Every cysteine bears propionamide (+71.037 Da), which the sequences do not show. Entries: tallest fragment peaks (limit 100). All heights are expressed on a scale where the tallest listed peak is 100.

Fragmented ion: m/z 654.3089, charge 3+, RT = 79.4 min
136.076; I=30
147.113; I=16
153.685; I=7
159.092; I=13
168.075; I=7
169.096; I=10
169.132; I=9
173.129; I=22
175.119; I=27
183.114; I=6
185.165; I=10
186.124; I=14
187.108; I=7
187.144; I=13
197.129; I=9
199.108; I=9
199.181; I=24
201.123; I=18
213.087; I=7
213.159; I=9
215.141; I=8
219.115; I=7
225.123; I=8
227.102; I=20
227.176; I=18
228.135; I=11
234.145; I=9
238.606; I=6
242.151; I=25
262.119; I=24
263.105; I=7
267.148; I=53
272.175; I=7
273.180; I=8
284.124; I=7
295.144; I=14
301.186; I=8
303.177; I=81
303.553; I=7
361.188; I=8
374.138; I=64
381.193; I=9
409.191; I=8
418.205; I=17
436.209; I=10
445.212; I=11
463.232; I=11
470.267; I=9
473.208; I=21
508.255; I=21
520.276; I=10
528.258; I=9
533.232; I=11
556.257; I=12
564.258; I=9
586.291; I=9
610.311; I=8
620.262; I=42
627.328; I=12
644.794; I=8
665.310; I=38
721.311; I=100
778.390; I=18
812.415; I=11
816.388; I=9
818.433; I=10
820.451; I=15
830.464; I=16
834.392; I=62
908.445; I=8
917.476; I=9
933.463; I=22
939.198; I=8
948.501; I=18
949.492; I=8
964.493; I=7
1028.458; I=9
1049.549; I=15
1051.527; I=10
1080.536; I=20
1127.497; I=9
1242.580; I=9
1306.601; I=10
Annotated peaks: 175.119 y1 | 262.119 internal FGG | 267.148 a2 | 295.144 b2 | 303.177 y2 | 361.188 internal GGFV | 374.138 internal PEM[Oxidation] | 381.193 a4 | 409.191 b4 | 418.205 y3 | 473.208 internal VPEM[Oxidation] | 528.258 a5 | 533.232 y4 | 556.257 b5 | 586.291 internal PEM[Oxidation]VL | 620.262 y5 | 644.794 y11-18^2+ | 721.311 y6 | 816.388 y7-18 | 834.392 y7 | 933.463 y8 | 1028.458 b9 | 1306.601 y11
Interpretation: FFGGFVPEM[Oxidation]VLTSDDQR
Reliability: 99%
PTMs: oxidation on M9
Calculated mass: 1959.9037 Da
Error: +0.6 ppm
Bonds covered: 12 of 16
From protein: Methionine--tRNA ligase, cytoplasmic (MARS1, Q2T9L8)
Residues: 664-680
Protein's organism: Bos taurus
Likely interfering peptide: LQVELDNVTGLLTQSDSK, charge 3, m/z 654.01; its peaks: 147.113 y1 | 234.145 y2 | 242.151 b2 | 665.310 y6 | 778.390 y7 | 812.415 b7 | 948.501 y9 | 1049.549 y10

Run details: The sample was obtained from Bos taurus. Conditions of this sample: strain: German Holstein; material: kidney cortex and medulla; medium: total mixed ration, 15% crude protein. Enzymatic digestion was performed using trypsin. Spectra from Q Exactive HF.